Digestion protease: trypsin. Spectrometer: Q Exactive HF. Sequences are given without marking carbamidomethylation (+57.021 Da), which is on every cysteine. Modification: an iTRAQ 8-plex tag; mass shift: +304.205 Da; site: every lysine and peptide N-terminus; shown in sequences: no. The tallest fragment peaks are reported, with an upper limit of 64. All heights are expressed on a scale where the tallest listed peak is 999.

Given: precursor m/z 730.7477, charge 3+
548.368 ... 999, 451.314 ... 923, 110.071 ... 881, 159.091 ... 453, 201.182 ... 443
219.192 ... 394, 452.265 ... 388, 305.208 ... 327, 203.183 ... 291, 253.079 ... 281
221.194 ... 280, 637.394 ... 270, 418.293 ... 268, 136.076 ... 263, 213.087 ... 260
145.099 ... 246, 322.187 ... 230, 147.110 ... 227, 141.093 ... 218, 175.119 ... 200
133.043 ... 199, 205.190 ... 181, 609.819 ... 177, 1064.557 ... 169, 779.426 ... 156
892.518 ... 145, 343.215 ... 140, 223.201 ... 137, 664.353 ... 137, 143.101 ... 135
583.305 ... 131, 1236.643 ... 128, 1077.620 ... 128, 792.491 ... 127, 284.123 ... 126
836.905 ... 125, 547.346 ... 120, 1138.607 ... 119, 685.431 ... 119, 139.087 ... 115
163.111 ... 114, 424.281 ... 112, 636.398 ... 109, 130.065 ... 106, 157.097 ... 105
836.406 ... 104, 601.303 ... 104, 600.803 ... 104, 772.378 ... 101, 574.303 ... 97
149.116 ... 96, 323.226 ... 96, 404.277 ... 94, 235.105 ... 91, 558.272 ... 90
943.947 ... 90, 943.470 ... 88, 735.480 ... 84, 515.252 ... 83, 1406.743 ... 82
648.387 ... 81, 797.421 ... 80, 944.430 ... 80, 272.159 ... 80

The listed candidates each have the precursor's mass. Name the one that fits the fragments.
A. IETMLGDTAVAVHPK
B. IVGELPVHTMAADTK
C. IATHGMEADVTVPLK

The answer is A.

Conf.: almost certain
What each peak is:
- imm. H, 110.071
- internal TAV, 272.159
- y3 2+, 343.215
- b1, 418.293
- y1, 451.314
- b2, 547.346
- y2, 548.368
- b3, 648.387
- y3, 685.431
- b4, 779.426
- b5, 892.518
- b7, 1064.557
- b9, 1236.643
- b11, 1406.743